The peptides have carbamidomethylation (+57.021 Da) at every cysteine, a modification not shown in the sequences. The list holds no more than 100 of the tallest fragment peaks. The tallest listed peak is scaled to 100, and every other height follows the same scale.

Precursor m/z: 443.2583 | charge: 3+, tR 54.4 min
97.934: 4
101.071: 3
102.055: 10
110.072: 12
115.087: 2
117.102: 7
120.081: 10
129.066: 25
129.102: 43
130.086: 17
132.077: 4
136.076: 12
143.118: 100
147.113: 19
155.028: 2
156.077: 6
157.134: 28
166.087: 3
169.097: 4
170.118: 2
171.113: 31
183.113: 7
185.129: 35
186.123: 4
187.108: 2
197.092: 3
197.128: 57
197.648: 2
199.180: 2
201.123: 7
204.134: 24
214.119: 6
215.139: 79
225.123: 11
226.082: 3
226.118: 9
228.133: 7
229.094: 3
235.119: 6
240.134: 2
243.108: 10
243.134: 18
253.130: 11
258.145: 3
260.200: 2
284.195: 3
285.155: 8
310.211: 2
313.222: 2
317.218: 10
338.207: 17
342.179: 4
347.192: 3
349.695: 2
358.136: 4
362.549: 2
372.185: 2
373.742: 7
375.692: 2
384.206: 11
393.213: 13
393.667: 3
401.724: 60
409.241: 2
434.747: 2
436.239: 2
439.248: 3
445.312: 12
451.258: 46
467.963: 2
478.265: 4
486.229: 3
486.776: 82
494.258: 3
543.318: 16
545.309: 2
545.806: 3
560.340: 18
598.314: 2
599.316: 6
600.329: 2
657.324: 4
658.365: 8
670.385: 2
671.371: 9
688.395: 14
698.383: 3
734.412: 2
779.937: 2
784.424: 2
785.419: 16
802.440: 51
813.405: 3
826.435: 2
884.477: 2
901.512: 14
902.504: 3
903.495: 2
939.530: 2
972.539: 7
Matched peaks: imm(Q) (101.071) | a(1) (102.055) | y(1)-H2O (129.102) | y(1)-NH3 (130.086) | internal AV-CO (143.118) | y(1) (147.113) | internal IA-CO (157.134) | internal AV (171.113) | internal IA (185.129) | y(2)-H2O (186.123) | y(2)-NH3 (187.108) | y(2) (204.134) | internal VN (214.119) | a(2) (215.139) | b(2)-H2O (225.123) | internal NQ (243.108) | b(2) (243.134) | internal IAV (284.195) | internal AVN (285.155) | y(3) (317.218) | b(3)-H2O (338.207) | internal VNQ (342.179) | internal NQD (358.136) | y(10)(3+) (362.549) | internal QDK (372.185) | y(7)-NH3(2+) (393.213) | y(7)(2+) (401.724) | b(4)-H2O (409.241) | y(4) (445.312) | y(8)(2+) (451.258) | y(9)-NH3(2+) (478.265) | internal NQDK (486.229) | y(9)(2+) (486.776) | y(10)(2+) (543.318) | y(5) (560.340) | y(6)-H2O (670.385) | y(6)-NH3 (671.371) | y(6) (688.395) | y(7)-H2O (784.424) | y(7)-NH3 (785.419) | y(7) (802.440) | y(8)-NH3 (884.477) | y(8) (901.512) | y(9) (972.539)
Putative peptide: EIIAVNQDKLGK (prob. 0.99)
Calculated monoisotopic mass: 1326.7507 Da | Error: +1.8 ppm | Share of listed intensity explained: 74% | Cleavages seen: 10 of 11 | Protein's organism: Nematostella vectensis | Order not shown by the fragments: E1-I2

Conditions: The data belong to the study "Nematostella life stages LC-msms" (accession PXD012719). The sample was sourced from Nematostella vectensis. The proteins were cleaved with trypsin. Spectra were recorded on Q Exactive using HCD fragmentation.